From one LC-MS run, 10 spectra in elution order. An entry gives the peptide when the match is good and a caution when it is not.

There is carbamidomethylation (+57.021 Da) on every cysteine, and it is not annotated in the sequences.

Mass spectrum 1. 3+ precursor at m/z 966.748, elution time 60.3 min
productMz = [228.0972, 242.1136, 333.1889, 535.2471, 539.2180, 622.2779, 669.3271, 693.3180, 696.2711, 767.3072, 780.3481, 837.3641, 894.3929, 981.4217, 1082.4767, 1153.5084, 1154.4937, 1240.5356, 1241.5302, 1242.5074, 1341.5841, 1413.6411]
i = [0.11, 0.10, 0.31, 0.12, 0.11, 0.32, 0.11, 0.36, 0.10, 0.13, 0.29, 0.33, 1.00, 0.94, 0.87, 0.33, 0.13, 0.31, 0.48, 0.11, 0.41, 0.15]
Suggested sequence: KGSS[+79.9663]AGGAASGTTGASASATSATSGGSASSDASR
Est. probability: 45%
Close rivals: KGS[+79.9663]SAGGAASGTTGASASATSATSGGSASSDASR 40%; something else 15%
Same sequence; the site is what is uncertain.
Species: Caenorhabditis elegans
Fragment annotation (top candidate): 333.19 y3+; 535.25 y5+; 622.28 y6+; 669.33 b9-H3PO4+; 693.32 y7+; 696.27 b8+; 767.31 b9+; 780.35 y8+; 837.36 y9+; 894.39 y10+; 981.42 y11+; 1082.48 y12+; 1153.51 y13+; 1240.54 y14+; 1241.53 b15+; 1341.58 y15+

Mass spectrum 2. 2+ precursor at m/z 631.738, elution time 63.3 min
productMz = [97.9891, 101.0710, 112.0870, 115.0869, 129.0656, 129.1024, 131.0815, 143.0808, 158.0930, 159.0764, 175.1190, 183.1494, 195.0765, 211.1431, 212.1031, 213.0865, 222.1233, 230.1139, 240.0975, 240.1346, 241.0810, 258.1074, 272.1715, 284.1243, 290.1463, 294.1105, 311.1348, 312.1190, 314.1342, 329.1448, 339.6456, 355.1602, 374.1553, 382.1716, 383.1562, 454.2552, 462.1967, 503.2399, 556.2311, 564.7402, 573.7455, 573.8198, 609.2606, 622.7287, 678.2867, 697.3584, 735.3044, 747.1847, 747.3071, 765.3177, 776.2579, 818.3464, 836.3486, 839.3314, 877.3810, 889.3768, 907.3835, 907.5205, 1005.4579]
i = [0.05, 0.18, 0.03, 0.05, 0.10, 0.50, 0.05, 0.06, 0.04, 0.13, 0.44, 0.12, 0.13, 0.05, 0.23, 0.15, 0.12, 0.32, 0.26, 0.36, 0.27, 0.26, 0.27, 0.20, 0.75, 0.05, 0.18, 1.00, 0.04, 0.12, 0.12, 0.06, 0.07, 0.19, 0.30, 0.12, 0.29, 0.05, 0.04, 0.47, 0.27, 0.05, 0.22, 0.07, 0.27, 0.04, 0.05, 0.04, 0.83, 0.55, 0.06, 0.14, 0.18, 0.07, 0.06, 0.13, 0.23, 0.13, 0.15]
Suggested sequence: QEAASS[+79.9663]FGDDR
Est. probability: 99%
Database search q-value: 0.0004 | Species: Caenorhabditis elegans | Order not fixed by the main ion series: Q1-E2, A4-S5, G8-D9
Fragment annotation: 101.07 a1+; 112.09 imm. R-NH3; 115.09 int. AA-CO; 131.08 int. AS-CO; 143.08 int. AA; 158.09 y1-NH3+; 159.08 int. AS; 175.12 y1+; 230.11 a2+; 240.10 b2-H2O+; 241.08 b2-NH3+; 258.11 b2+; 290.15 y2+; 311.13 b3-H2O+; 312.12 b3-NH3+; 329.14 b3+; 339.65 y6-H3PO4++; 382.17 b4-H2O+; 383.16 b4-NH3+; 462.20 y4+; 556.23 b6-H3PO4+; 609.26 y5+; 622.73 prec-H2O++; 678.29 y6-H3PO4+; 765.32 y7-H3PO4+; 776.26 y6+; 836.35 y8-H3PO4+; 907.38 y9-H3PO4+

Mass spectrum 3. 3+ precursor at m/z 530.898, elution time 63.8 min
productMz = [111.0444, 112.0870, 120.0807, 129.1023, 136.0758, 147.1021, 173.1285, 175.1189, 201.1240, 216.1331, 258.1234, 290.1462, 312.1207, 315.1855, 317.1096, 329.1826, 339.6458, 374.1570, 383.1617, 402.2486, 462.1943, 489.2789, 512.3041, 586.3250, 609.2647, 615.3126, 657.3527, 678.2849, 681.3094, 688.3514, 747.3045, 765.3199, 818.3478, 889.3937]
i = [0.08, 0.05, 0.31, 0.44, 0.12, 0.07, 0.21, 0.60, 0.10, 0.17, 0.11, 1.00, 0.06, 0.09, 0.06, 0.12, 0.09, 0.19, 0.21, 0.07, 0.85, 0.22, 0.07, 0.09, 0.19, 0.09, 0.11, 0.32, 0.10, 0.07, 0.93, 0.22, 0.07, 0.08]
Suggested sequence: LSKQEAASS[+79.9663]FGDDR
Est. probability: 95%
Species: Caenorhabditis elegans | Order not fixed by the main ion series: L1-S2, K3-E5, A7-S9, G11-D12
Fragment annotation: 112.09 imm. R-NH3; 120.08 imm. F; 173.13 a2+; 175.12 y1+; 201.12 b2+; 216.13 int. SK; 290.15 y2+; 329.18 b6++; 339.65 y6-H3PO4++; 383.16 y7-H3PO4++; 462.19 y4+; 586.33 b5+; 609.26 y5+; 657.35 b6+; 678.28 y6-H3PO4+; 765.32 y7-H3PO4+

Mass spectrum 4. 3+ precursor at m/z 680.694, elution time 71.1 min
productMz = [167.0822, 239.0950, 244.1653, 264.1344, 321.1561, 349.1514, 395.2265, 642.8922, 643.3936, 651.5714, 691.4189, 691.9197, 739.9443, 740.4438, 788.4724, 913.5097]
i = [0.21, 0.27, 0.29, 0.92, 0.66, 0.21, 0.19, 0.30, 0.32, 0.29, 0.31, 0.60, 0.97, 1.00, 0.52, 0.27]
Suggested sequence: EAS[+79.9663]PPPPPPPPRPSALKPK
Est. probability: 90%
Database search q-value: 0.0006 | Species: Caenorhabditis elegans | Order not fixed by the main ion series: E1-P4, P8-K17, P18-K19
Fragment annotation: 244.17 y2+; 642.89 y12++; 643.39 y12++ iso1; 691.42 y13++; 739.94 y14++; 740.44 y14++ iso1; 788.47 y15++

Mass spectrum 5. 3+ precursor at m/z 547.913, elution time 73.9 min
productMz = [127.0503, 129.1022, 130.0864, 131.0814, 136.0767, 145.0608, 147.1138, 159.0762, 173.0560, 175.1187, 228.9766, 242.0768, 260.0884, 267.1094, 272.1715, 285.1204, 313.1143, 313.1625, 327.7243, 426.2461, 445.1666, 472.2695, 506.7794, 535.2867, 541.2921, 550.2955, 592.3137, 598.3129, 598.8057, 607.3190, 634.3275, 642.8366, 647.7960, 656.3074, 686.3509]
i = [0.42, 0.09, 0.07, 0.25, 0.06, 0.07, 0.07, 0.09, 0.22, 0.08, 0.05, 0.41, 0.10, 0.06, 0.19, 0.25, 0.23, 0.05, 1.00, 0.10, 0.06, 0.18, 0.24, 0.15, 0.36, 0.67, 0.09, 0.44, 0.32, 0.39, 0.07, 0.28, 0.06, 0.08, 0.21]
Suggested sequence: GDSANSS[+79.9663]SSDIRIPR
Est. probability: 85%
Close rivals: GDSANS[+79.9663]SSSDIRIPR 5%
Same sequence; the site is what is uncertain.
Species: Caenorhabditis elegans | Order not fixed by the main ion series: G1-D2, S6-S7, S8-D10, I11-I13
Fragment annotation (top candidate): 131.08 int. SA-CO; 145.06 a2+; 159.08 int. SA; 173.06 b2+; 175.12 y1+; 242.08 b3-H2O+; 260.09 b3+; 272.17 y2+; 313.11 b4-H2O+; 327.72 y5++; 445.17 b5+; 472.27 y8++; 506.78 y9-H3PO4++; 550.30 y10-H3PO4++; 607.32 y11-H3PO4++; 642.84 y12-H3PO4++; 647.80 y11-NH3++; 656.31 y11++; 686.35 y13-H3PO4++

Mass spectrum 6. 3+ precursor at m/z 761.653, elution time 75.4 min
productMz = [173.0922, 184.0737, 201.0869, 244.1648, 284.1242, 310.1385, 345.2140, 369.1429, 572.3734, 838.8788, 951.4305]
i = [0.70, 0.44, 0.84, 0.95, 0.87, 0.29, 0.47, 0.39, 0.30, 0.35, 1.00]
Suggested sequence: AET[+79.9663]PEEEDDEEEEVVKTPK
Est. probability: 90%
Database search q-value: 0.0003 | Species: Caenorhabditis elegans | Order not fixed by the main ion series: A1-E2, P4-V14, V15-K16, P18-K19
Fragment annotation: 173.09 a2+; 201.09 b2+; 244.16 y2+; 284.12 b3-H3PO4+; 345.21 y3+; 572.37 y5+; 951.43 y16++

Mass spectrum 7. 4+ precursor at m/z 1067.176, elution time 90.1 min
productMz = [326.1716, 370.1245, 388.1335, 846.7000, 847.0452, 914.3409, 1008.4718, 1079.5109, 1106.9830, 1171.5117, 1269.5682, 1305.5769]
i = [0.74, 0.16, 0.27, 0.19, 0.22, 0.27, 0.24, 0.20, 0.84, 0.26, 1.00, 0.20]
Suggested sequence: DQLS[+79.9663]DDEEEEEEEAPVEPEEEKDDQYAGMDEETKAK
Est. probability: 60%
Close rivals: something else 40%
Fragment annotation: 326.17 int. PVE; 914.34 b8-H3PO4+; 1008.47 y9+; 1079.51 y10+; 1106.98 y19++; 1171.51 y20++; 1269.57 y22++

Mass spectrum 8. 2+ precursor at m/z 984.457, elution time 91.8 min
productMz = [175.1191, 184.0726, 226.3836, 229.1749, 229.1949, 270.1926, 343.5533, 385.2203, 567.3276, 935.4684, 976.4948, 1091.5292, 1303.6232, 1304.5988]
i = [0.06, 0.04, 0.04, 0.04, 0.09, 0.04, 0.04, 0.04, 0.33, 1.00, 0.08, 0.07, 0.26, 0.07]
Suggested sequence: LRDLS[+79.9663]PDDSTEALNSVR
Est. probability: 90%
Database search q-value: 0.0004 | Species: Caenorhabditis elegans | Order not fixed by the main ion series: L1-R2, L4-S5, P6-D7, S9-V16
Fragment annotation: 175.12 y1+; 270.19 b2+; 385.22 b3+; 567.33 b5-H3PO4+; 935.47 prec-H3PO4++; 976.49 y9+; 1091.53 y10+; 1303.62 y12+

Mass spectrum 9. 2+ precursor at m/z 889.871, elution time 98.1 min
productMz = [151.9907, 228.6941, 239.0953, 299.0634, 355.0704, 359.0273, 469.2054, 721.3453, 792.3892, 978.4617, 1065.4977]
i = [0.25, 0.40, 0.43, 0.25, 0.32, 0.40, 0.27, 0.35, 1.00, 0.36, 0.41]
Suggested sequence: LDS[+79.9663]GNFSWASEQTTR
Est. probability: 90%
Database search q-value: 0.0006 | Species: Caenorhabditis elegans | Order not fixed by the main ion series: L1-F6, S10-R15
Fragment annotation: 469.21 b5-H3PO4+; 721.35 y6+; 792.39 y7+; 978.46 y8+; 1065.50 y9+

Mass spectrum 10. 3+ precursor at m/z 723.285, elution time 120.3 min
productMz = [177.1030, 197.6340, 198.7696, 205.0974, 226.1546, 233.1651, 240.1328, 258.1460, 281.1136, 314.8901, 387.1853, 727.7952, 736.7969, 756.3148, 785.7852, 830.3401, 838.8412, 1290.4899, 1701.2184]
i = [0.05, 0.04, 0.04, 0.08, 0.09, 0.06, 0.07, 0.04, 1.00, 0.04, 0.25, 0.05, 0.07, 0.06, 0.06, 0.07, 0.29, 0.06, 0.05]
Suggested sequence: KEEPKEES[+79.9663]DDDMGFGLFD
Est. probability: 90%
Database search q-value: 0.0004 | Order not fixed by the main ion series: K1-E2, P4-G13, F14-L16, F17-D18
Fragment annotation: 177.10 int. GF-CO; 205.10 int. GF; 226.15 int. PK; 240.13 b2-H2O+; 258.15 b2+; 281.11 y2+; 387.19 b3+; 736.80 b13-H3PO4++; 785.79 b13++; 838.84 b15-H3PO4++

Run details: Sample from Caenorhabditis elegans. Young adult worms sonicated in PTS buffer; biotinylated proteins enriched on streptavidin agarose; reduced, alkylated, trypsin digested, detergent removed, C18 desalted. Conditions of this sample: material: whole animals, neuronal proteins labelled by TurboID; genotype: pan-neuronal pkc-1(A160E) gain of function; pan-neuronal TurboID; time: young adult; extract: streptavidin-enriched proteins, phosphopeptides. Proteins were digested with trypsin. Instrument = Q Exactive HF; fragmentation = HCD.